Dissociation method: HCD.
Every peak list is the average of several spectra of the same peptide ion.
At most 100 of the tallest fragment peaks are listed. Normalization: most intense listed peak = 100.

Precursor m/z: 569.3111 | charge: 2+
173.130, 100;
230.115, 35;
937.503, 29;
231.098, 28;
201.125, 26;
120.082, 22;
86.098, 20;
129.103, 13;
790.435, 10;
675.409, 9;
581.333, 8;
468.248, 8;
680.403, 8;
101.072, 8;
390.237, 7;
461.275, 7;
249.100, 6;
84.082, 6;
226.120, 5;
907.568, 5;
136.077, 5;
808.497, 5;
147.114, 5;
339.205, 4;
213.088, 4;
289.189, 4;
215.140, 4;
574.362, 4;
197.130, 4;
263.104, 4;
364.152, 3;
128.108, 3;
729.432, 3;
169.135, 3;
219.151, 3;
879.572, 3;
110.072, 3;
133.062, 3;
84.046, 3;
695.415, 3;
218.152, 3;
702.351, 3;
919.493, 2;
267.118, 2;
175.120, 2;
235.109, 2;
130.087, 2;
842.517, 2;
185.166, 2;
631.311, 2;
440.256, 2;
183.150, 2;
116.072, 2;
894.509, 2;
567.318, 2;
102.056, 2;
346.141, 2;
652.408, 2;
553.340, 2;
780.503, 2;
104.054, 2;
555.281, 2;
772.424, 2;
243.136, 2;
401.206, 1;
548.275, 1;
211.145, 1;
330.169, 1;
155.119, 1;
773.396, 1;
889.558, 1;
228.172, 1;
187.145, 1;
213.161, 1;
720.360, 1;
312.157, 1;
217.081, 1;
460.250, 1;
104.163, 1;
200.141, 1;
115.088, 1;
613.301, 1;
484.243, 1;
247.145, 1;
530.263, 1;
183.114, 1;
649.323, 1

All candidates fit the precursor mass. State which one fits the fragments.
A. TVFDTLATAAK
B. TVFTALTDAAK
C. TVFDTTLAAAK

Answer: A, TVFDTLATAAK. b and y ions matched to peaks: 10 for A, 6 for B and 8 for C.

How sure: 0.99
Marked peaks:
84.082  imm. K-NH3
86.098  imm. L/I
120.082  imm. F
129.103  y(1)-H2O
130.087  y(1)-NH3
147.114  y(1)
173.130  a(2)
183.114  b(2)-H2O
187.145  internal TL-CO
197.130  internal TL-H2O
200.141  y(2)-H2O
201.125  b(2)
215.140  internal TL
217.081  internal DT
218.152  y(2)
219.151  internal VF-CO
235.109  internal FD-CO
247.145  internal VF
263.104  internal FD
289.189  y(3)
312.157  internal DTL-H2O
330.169  internal DTL
346.141  internal FDT-H2O
364.152  internal FDT
390.237  y(4)
401.206  internal DTLA
460.250  y(9)-H2O++
461.275  y(5)
574.362  y(6)
675.409  y(7)
772.424  y(8)-H2O
790.435  y(8)
919.493  y(9)-H2O
937.503  y(9)